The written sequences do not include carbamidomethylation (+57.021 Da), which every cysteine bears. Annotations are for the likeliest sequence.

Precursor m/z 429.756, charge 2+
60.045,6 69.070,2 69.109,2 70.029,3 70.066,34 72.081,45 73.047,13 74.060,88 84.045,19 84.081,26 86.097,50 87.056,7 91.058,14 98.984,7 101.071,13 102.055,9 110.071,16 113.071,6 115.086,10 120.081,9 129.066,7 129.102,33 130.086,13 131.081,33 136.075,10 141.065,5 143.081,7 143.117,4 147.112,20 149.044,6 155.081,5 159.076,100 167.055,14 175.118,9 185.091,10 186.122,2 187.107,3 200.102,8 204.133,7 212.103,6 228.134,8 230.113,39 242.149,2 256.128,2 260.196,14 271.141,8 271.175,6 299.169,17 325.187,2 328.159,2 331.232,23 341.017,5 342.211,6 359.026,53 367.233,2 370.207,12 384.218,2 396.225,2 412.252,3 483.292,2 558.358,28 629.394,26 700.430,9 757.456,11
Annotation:
ion	m/z
Imm-V	72.081
a1	74.060
Imm-K-NH3	84.081
Imm-L/I	86.097
GA-CO internal	101.071
AA-CO internal	115.086
GA internal	129.066
y1-H2O	129.102
y1-NH3	130.086
a2	131.081
b2-H2O	141.065
AA internal	143.081
y1	147.112
b2	159.076
GAA internal	200.102
b3-H2O	212.103
GAV internal	228.134
b3	230.113
AVA internal	242.149
y2	260.196
AAGA internal	271.141
AGAV internal	299.169
y3	331.232
y6	558.358
y7	629.394
y8	700.430
y9	757.456
Interpretation: TGAAGAVALK
Posterior probability: 99%
Chemical formula: C37H67N11O12; Calculated monoisotopic mass: 857.4971 Da; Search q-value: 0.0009; From protein: Ornithine cyclodeaminase (PTTT1_LOCUS48547, A0A8J9X9H9); Protein positions: 143-152; Precursor neutral mass: 857.497 Da; Stretches of unproven order: G5-V7

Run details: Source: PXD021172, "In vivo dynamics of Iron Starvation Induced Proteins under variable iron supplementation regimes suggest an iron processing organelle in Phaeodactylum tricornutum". The sample was obtained from Phaeodactylum tricornutum. Conditions of this sample: material: cells. Digestion enzyme: trypsin. The mass spectrometer was Q Exactive Plus.